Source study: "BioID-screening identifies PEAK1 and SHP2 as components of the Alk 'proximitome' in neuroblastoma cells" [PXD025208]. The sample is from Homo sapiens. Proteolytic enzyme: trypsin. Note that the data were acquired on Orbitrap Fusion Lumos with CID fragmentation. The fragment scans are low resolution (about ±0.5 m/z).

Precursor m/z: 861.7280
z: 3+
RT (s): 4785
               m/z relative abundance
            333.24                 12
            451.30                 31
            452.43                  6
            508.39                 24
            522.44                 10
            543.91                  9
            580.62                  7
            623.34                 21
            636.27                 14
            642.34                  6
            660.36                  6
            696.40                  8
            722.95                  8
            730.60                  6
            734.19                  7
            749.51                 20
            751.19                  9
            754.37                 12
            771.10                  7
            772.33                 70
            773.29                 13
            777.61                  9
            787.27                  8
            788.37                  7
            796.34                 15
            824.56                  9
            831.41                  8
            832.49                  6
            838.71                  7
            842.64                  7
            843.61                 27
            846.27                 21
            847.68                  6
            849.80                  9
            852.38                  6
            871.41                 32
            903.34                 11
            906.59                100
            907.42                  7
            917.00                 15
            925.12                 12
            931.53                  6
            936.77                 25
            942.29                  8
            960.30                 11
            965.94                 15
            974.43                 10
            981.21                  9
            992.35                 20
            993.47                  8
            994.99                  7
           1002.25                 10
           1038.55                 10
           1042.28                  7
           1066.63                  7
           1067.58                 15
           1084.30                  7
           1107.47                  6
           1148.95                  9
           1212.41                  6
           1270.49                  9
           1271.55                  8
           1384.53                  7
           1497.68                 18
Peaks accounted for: 451.30 [y1 +K[+304.2071]], 508.39 [y2 +G], 623.34 [y3 +D], 772.33 [y4 +C[+45.9877]], 871.41 [y5 +V], 543.91 [y7^2 +SQ], 796.34 [y11^2], 917.00 [y14^2 +LGA], 1067.58 [y17^2 +GED], 1148.95 [y18^2 +Y], 636.27 [b7], 751.19 [b8 +D], 992.35 [b11 +LGA], 1107.47 [b12 +D], 1270.49 [b13 +Y], 1384.53 [b14 +N], 1497.68 [b15 +L], 749.51 [b15^2], 906.59 [b18^2 +SQV], 981.21 [b19^2 +C[+45.9877]], 1038.55 [b20^2 +D], 754.37 [y4-H2O], 846.27 [b9-H2O], 903.34 [b10-H2O], 965.94 [y15-NH3^2 or y15-H2O^2], 974.43 [y15^2 or b11-H2O], 452.43 [y1+i], 773.29 [y4+i], 993.47 [b11+i], 1271.55 [b13+i]
First choice: TGGAYGEDLGADYNLSQVC[+45.9877]DGK[+304.2071]
Assignment confidence: 0.99
Lower-ranked matches: none close
PTMs: methylthio (MMTS) blocking on C19 and a TMTpro tag on K22; Molecular formula: C102[13C]7H168N26[15N]2O40S2; Calculated monoisotopic mass: 2582.1590 Da; Precursor error: +1.2 ppm; Explained intensity: 65%; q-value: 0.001; Source protein: Fatty acid synthase (FASN, P49327); Order taken from the database: T1-A4, G6-E7, L9-A11, S16-Q17